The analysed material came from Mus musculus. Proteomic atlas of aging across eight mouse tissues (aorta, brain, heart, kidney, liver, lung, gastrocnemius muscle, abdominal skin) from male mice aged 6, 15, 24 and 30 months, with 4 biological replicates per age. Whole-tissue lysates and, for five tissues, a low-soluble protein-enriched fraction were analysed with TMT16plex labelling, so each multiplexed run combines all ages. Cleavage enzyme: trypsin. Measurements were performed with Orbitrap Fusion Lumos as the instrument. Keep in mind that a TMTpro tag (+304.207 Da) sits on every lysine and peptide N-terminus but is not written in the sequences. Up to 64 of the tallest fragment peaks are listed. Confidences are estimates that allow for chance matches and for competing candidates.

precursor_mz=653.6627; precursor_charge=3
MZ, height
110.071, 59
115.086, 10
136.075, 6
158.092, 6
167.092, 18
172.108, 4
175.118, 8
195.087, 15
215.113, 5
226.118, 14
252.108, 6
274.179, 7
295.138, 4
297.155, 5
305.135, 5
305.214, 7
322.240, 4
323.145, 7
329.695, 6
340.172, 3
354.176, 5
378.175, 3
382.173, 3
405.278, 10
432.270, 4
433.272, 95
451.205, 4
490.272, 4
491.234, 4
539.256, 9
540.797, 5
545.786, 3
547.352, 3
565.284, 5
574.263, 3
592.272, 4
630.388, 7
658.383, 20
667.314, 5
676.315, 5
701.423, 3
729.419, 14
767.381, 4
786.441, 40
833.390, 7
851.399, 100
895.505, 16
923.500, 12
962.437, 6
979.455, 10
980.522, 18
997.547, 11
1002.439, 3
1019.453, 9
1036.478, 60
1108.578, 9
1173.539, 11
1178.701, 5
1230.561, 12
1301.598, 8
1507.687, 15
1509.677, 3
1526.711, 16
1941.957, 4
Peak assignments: 110.07 imm. H | 136.08 imm. Y | 158.09 y1-NH3 | 167.09 internal-GH-CO | 175.12 y1 | 195.09 internal-GH | 215.11 y2-NH3 | 226.12 internal-PQ | 252.11 internal-GHG | 297.16 internal-PQA | 305.21 intact tag | 323.15 internal-HGQ | 354.18 internal-PQAG | 378.18 y3-NH3 | 405.28 a1 | 433.27 b1 | 491.23 internal-PQAGH | 539.26 y5 | 545.79 b8-H2O²⁺ | 630.39 a3 | 658.38 b3 | 667.31 y6 | 701.42 a4 | 729.42 b4 | 786.44 b5 | 833.39 y8-H2O | 851.40 y8 | 895.51 a6 | 923.50 b6 | 962.44 y9-NH3 | 979.46 y9 | 980.52 b7 | 1019.45 y10-NH3 | 1036.48 y10 | 1108.58 b8 | 1173.54 y11 | 1230.56 y12 | 1301.60 y13 | 1509.68 y15-NH3 | 1526.71 y15
Likeliest peptide: QPQAGHGQPSQSGYGR
Conf.: almost certain
Runners-up: -
Modified residues: only the fixed ones
Calculated monoisotopic mass: 1957.9679 Da
Share of listed intensity explained: 84%
Bond coverage: 10 of 15
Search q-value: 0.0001
Source protein: Filaggrin-2 (Flg2, Q2VIS4)
Protein's organism: Mus musculus
Observed mass: 1957.966 Da
Residues whose order the peaks leave open: P2-Q3, P9-S10, S12-G15